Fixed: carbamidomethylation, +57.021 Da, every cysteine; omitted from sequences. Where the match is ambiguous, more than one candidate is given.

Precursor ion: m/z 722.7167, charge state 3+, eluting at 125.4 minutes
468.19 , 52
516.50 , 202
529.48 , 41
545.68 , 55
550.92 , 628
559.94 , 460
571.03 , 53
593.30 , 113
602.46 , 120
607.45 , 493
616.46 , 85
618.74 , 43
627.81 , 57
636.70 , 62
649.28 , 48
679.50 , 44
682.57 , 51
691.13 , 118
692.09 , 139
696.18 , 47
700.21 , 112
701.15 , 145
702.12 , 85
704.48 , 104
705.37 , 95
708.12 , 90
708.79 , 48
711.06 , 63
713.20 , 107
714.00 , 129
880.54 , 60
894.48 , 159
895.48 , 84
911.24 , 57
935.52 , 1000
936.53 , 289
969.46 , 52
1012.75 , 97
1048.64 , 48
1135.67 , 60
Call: (+43.01)-VSFFRTIHSIPDSVGVSFK - 85%
Mods: carbamylation on the N-terminus
Formula: C100H152N26O28
Theoretical neutral mass: 2165.1269 Da
Explained intensity: 62%
Protein match: Ribonuclease J2 (rnjB, O31760)
Position in protein: 135-153
Taxon: Bacillus subtilis
Observed mass: 2165.128 Da
Residues the ladder does not order: S2-I7, P11-K19
Peaks accounted for: y(9) (935.52), y(9)++ (468.19), y(10) (1048.64), y(11) (1135.67), y(18)++ (1012.75), b(7) (894.48), b(9)++ (559.94), b(10)++ (616.46), b(9)-H2O++ (550.92), b(10)-H2O++ (607.45), b(8)++ or y(10)-NH3++ (516.50), y(9) 13C (936.53)

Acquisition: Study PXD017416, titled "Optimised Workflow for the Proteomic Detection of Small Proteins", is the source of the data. Source organism: Bacillus subtilis subsp. subtilis str. 168. Experimental condition: strain: 168 trp+; material: cells; extract: Lys-C digest; method: LTQ Orbitrap Elite, CID. Ion dissociation was performed by CID. Low-resolution MS/MS; allow 0.5 m/z on fragment masses.